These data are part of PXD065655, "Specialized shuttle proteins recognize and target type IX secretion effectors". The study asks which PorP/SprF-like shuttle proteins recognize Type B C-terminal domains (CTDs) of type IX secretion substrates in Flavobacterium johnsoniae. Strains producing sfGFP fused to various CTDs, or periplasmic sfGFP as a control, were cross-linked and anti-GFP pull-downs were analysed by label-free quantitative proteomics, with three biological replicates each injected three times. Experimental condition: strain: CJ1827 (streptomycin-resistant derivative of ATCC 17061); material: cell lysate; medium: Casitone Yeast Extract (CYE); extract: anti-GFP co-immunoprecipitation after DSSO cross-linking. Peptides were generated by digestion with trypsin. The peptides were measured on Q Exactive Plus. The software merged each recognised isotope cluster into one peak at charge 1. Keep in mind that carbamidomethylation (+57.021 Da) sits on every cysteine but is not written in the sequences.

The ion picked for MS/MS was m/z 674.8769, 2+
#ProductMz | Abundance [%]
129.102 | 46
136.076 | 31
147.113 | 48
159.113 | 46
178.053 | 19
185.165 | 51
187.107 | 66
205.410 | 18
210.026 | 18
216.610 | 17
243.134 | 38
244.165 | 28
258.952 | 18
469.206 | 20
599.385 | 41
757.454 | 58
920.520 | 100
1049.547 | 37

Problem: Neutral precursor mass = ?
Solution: That works out to 1347.739 Da: (m/z − 1.00728) × 2.

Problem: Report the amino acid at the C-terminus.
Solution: Lysine, written K.

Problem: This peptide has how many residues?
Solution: 13 amino acid residues.

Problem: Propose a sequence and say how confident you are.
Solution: SVLEYSAGLGKPK [very strong]

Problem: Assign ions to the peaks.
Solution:
ion	m/z
y1	147.113
y2	244.165
y6	599.385
y8	757.454
y9	920.520
b2	187.107
y1-H2O	129.102
a2	159.113
internal LE	243.134
immonium Y	136.076

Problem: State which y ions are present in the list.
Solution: y1, y2, y6, y8 and y9.

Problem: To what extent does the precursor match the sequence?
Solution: With a calculated m/z of 674.8772, the error comes to -0.4 ppm.

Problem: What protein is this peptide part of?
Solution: Biopolymer transporter ExbD (Fjoh_0491, A5FMP2), residues 122 to 134.

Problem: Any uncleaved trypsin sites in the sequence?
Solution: Missed cleavages: none.